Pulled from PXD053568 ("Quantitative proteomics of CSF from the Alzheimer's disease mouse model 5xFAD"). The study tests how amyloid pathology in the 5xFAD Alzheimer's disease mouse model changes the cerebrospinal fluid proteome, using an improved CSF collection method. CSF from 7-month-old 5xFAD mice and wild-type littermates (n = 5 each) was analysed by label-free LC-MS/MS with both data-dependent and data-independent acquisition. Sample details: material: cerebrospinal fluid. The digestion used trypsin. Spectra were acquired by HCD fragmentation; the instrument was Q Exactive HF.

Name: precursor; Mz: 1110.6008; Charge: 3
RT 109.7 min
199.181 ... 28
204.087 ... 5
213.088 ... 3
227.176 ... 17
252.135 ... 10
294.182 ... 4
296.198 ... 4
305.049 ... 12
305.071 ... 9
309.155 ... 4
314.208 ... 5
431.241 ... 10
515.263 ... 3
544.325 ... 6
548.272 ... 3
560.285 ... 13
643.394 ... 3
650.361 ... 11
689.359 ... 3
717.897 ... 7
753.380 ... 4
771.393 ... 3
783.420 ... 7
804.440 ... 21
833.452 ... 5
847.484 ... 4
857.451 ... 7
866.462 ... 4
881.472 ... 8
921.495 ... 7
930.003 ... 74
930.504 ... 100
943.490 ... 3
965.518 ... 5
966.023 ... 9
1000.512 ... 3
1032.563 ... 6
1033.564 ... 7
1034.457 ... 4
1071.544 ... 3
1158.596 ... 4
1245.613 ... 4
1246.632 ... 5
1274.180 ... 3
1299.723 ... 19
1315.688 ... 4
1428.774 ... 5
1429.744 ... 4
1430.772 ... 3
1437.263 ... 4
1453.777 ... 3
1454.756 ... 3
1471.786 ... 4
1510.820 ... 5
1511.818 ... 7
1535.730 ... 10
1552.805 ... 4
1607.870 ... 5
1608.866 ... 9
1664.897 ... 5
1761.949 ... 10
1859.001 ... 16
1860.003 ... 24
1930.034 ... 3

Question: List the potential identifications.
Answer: LLSSGPDLTLQFQAPPGPPNPGLGQGFVLHFK - confident

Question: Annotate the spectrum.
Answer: y2+ 294.18 | y3+ 431.24 | y4+ 544.33 | y5+ 643.39 | y7+ 847.48 | y9+ 1032.56 | y12+ 1299.72 | y12++ 650.36 | y14+ 1510.82 | y15+ 1607.87 | y15++ 804.44 | y16+ 1664.90 | y17+ 1761.95 | y17++ 881.47 | y18+ 1859.00 | y18++ 930.00 | y19+ 1930.03 | y19++ 965.52 | y24++ 1274.18 | b2+ 227.18 | b3+ 314.21 | b8+ 783.42 | b14+ 1471.79 | y18-NH3++ 921.50 | y22-NH3++ 1158.60 | b3-H2O+ 296.20 | b9-H2O+ 866.46 | b14-H2O+ 1453.78 | b14-NH3+ 1454.76 | a2+ 199.18 | internal PD 213.09 | internal PPG 252.14 | internal PPN 309.16 | internal PPGPPN 560.29 | y18++ isotope 930.50 | y19++ isotope 966.02 | y9+ isotope 1033.56 | y14+ isotope 1511.82 | y15+ isotope 1608.87 | y18+ isotope 1860.00